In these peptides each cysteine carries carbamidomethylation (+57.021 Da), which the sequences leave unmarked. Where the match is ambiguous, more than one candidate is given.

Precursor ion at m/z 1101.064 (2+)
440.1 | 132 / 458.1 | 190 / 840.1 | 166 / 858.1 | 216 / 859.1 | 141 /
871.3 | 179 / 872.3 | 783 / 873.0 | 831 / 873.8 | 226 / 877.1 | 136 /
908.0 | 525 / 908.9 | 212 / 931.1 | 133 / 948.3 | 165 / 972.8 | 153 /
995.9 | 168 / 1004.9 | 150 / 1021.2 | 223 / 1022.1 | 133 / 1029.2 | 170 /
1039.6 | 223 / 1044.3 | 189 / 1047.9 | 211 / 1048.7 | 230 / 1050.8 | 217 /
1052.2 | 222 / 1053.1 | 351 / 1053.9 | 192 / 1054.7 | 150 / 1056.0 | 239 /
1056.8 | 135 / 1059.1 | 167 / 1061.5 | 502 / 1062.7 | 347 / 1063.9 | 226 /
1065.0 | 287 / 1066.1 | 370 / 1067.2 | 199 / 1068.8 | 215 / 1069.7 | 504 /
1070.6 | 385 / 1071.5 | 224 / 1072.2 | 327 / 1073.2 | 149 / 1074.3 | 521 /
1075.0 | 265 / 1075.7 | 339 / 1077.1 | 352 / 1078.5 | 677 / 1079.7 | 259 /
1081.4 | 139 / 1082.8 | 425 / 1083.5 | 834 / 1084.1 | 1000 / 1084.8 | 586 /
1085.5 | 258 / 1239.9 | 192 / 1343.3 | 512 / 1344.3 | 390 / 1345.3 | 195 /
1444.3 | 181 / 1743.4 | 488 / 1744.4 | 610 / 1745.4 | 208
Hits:
#1 SAEVAPTTTPLQETETVEVAK: 65%
Fragment matches:
mz,ion
440.1,b5-H2O
458.1,b5
872.3,y16^2
908.0,y17^2
1048.7,y20-H2O^2

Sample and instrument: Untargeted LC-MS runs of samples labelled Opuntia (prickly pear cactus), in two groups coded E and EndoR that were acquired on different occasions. Peptides were produced with trypsin as the protease. Method used for fragmentation: CID. Fragment masses are of low resolution, good to about 0.5 m/z.